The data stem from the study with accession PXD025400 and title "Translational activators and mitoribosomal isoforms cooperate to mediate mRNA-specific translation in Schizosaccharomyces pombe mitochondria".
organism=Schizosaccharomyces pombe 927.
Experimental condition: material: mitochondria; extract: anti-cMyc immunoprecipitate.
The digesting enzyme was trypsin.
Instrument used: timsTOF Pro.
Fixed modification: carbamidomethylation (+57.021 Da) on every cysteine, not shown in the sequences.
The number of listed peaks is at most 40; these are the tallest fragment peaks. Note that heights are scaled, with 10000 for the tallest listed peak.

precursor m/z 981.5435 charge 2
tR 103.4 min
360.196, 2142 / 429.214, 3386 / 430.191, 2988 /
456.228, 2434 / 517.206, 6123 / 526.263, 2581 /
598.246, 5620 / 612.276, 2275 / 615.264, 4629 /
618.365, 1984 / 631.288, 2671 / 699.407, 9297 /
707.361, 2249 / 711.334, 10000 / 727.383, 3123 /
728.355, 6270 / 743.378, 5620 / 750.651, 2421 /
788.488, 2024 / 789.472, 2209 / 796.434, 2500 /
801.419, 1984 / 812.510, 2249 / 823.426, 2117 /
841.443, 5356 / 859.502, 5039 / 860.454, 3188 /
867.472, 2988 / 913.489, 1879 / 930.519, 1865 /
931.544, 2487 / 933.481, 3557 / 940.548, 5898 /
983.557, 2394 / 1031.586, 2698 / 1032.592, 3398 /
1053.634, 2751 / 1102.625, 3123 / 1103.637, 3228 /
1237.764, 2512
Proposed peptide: AMAISSSLVATAAGIWTLAK, tentative, 60% / anything else, tentative, 40%
Peak identities:
743.378	b_8-H2O
859.502	y_8
1032.592	y_10 iso1
1103.637	y_11 iso1
860.454	b_9
1102.625	y_11
1031.586	y_10
456.228	b_5-H2O
618.365	y_5